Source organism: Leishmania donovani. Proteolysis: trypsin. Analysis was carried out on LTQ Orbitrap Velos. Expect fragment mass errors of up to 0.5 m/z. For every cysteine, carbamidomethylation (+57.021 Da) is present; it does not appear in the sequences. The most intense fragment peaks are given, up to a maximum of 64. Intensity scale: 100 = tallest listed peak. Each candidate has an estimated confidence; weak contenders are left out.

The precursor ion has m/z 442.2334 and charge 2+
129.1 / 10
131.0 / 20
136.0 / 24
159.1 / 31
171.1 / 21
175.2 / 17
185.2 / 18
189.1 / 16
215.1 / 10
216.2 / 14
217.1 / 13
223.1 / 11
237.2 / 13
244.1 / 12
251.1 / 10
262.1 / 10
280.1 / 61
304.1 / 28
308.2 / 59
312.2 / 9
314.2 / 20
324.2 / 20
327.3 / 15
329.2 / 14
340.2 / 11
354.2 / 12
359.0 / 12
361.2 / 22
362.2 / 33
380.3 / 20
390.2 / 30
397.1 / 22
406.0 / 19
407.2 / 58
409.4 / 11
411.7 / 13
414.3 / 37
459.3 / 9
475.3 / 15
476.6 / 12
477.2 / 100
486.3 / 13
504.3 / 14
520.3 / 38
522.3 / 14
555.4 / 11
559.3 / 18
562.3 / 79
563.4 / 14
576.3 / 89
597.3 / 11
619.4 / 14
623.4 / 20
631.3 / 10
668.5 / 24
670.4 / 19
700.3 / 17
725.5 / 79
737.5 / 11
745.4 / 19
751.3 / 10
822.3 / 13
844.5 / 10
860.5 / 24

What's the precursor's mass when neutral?
882.452 Da, calculated as (m/z − 1.00728) × 2.

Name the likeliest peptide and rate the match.
ASYSLTNK
Estimated confidence: 99%

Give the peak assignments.
725.5 y_6
562.3 y_5
407.2 y_7++
362.2 y_3
159.1 b_2
304.1 b_3-H2O
136.0 Imm-Y
623.4 b_6
131.0 a_2
475.3 y_4
504.3 b_5-H2O
522.3 b_5
563.4 y_5 isotope
244.1 y_2-NH3